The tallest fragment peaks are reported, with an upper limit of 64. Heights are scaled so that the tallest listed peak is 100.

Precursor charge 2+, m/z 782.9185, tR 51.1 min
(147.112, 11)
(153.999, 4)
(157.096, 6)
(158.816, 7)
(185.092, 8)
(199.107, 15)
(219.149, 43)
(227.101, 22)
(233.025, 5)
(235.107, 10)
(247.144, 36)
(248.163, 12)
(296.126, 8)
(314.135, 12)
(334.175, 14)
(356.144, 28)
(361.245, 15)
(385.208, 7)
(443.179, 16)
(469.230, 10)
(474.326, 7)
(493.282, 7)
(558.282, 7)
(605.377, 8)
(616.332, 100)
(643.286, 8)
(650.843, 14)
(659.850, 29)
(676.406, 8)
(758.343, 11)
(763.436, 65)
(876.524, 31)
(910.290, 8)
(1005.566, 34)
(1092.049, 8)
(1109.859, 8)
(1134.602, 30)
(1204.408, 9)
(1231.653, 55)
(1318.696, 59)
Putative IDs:
  VFSPEEISAMILTK (confidence 99%)
Mods: none
Monoisotopic mass: 1563.8218 Da
Share of listed intensity explained: 89%
Cleavages seen: 12 of 13
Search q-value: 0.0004
Precursor neutral mass: 1563.822 Da
Order not fixed by the main ion series: V1-F2
Annotated peaks: 616.332: y11++; 763.436: y7; 1318.696: y12; 1231.653: y11; 219.149: a2; 247.144: b2; 1005.566: y9; 876.524: y8; 1134.602: y10; 659.850: y12++; 356.144: internal PEE; 227.101: internal PE; 443.179: internal SPEE; 361.245: y3; 199.107: internal PE-CO; 650.843: y12-H2O++; 334.175: b3; 314.135: internal SPE; 248.163: y2; 147.112: y1; 235.107: internal FS; 469.230: internal PEEI; 296.126: internal SPE-H2O; 676.406: y6; 605.377: y5; 185.092: internal SP; 474.326: y4; 157.096: internal SP-CO

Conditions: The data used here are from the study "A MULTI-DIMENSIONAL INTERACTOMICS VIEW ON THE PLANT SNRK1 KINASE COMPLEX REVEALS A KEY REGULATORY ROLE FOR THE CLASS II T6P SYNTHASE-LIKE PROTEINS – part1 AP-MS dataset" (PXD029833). The sample was prepared from Arabidopsis thaliana. GSrhino tag affinity purification on IgG magnetic beads from total protein extracts (some with DSP cross-linking or digitonin, or TAP), on-bead or in-solution Trypsin/Lys-C digestion, label-free LC-MS/MS on LTQ Orbitrap Velos or Q Exactive. The digest was prepared with trypsin.